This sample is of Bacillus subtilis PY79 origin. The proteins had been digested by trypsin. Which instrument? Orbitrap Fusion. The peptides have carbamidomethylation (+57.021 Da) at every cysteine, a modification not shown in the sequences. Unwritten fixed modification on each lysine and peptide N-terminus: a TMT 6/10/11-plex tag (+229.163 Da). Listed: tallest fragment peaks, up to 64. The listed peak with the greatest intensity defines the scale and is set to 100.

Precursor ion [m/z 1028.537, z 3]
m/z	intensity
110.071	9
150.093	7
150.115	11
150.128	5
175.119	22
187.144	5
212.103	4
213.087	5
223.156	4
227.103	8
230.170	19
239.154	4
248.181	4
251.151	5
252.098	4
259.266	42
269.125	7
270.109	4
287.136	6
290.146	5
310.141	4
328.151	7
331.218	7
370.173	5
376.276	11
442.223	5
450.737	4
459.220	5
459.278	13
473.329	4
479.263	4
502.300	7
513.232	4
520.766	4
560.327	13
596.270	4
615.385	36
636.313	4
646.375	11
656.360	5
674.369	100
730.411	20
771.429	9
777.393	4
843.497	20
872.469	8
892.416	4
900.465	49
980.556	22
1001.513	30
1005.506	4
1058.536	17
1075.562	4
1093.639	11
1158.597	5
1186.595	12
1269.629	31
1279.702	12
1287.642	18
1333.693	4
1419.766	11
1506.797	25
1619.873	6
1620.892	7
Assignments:
175.12: y1
290.15: y2
502.30: y4
615.39: y5
730.41: y6
843.50: y7
980.56: y8
1093.64: y9
1279.70: y11
331.22: b1
459.28: b2
560.33: b3
674.37: b4
771.43: b5
900.47: b6
1001.51: b7
1058.54: b8
1186.60: b9
1287.64: b10
1419.77: y13-CH4SO
1506.80: y14-CH4SO
777.39: y14-NH3++
1619.87: y15-CH4SO
656.36: b4-H2O
1269.63: b10-H2O
646.38: a4
872.47: a6
1158.60: a9
212.10: internal NP
223.16: internal LH-CO
227.10: internal PE
251.15: internal LH
269.13: internal TGQ-H2O
287.14: internal TGQ
310.14: internal PET-H2O
328.15: internal PET
479.26: internal LHLD
513.23: internal PETGQ
110.07: imm(H)
230.17: cleaved tag
Rank 1: TQTNPETGQTIISGM(+15.99)GELHLDIIVDR, probability 0.99
PTMs: oxidation on M15
Monoisotopic mass: 3082.5808 Da
From protein: Elongation factor G (fusA, P80868)
Location: 438-463
Stretches of unproven order: I11-M15, G16-E17, I23-V24